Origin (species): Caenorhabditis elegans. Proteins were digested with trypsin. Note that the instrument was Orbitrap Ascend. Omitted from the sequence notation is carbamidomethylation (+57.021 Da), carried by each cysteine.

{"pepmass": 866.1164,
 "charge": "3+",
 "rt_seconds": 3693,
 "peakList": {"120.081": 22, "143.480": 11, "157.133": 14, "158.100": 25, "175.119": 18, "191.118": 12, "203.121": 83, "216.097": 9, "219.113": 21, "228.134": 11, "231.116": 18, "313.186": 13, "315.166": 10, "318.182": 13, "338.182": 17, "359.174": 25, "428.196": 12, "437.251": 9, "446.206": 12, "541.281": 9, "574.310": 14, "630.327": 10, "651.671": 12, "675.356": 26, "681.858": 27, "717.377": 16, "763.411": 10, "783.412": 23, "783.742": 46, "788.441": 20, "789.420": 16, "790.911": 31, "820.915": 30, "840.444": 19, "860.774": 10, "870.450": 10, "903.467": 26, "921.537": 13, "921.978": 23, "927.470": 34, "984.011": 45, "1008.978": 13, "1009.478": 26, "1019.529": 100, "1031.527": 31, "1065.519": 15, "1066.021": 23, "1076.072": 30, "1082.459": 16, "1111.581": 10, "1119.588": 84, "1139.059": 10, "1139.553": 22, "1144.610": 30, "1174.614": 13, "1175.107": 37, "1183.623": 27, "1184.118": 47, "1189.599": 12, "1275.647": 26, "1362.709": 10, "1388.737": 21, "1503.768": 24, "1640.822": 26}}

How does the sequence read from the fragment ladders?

With a charge of 3+, the precursor at m/z 866.1164 amounts to 2595.327 Da as a neutral molecule.

The y series goes from the C-terminus, and its starting value is water plus a proton (19.018):
y1 175.119: +156.101 = R
y2 338.182: +163.063 = Y
y3 437.251: +99.069 = V
y4 574.310: +137.059 = H
y5 675.356: +101.046 = T
y6 788.441: +113.085 = L/I
y7 903.467: +115.026 = D
y8 1031.527: +128.060 = Q
y9 1144.610: +113.083 = L/I
y10 1275.647: +131.037 = M
y11 1388.737: +113.090 = L/I
y12 1503.768: +115.031 = D
y13 1640.822: +137.054 = H
MH+ minus the last y ion: 955.51 = a stretch of undetermined residues

b series (read from the N-terminus; start 1.007, a proton):
b2 231.116: +230.109 = possibly E + T, or M + V (order not shown)
b3 359.174: +128.058 = Q
b4 446.206: +87.032 = S
b6 630.327: +184.121 = possibly A + L/I (order not shown)

Given the precursor mass, the b ion at 630.327 and the y ion at 1640.822 break bonds that are 326.19 apart: a stretch of undetermined residues

These steps get as far as {230.109}QS{184.121}{326.19}HDLMLQDLTHVYR, leaving the gaps open. Any L could be I.

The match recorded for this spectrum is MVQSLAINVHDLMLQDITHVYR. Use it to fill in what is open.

- MV: calculated 230.109, observed 230.109
- LA: calculated 184.121, observed 184.121
- INV: calculated 326.195, observed 326.19
Calculated mass 2595.330 Da; observed 2595.327 Da.

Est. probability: 0.99
Fragment annotation: 175.119 -> y1 +R, 338.182 -> y2 +Y, 437.251 -> y3 +V, 574.310 -> y4 +H, 675.356 -> y5 +T, 788.441 -> y6 +I, 903.467 -> y7 +D, 1031.527 -> y8 +Q, 1144.610 -> y9 +L, 1275.647 -> y10 +M, 1388.737 -> y11 +L, 1503.768 -> y12 +D, 1640.822 -> y13 +H, 820.915 -> y13(2+), 870.450 -> y14(2+) +V, 927.470 -> y15(2+) +N, 984.011 -> y16(2+) +I, 1019.529 -> y17(2+) +A, 1076.072 -> y18(2+) +L, 1119.588 -> y19(2+) +S, 1183.623 -> y20(2+) +Q, 231.116 -> b2 +MV, 359.174 -> b3 +Q, 446.206 -> b4 +S, 630.327 -> b6 +LA, 783.412 -> b14(2+), 1174.614 -> y20-H2O(2+), 1175.107 -> y20-NH3(2+), 428.196 -> b4-H2O, 541.281 -> b5-H2O, 203.121 -> a2, 216.097 -> internal QS, 228.134 -> internal VQ, 315.166 -> internal VQS, 1184.118 -> y20(2+)+i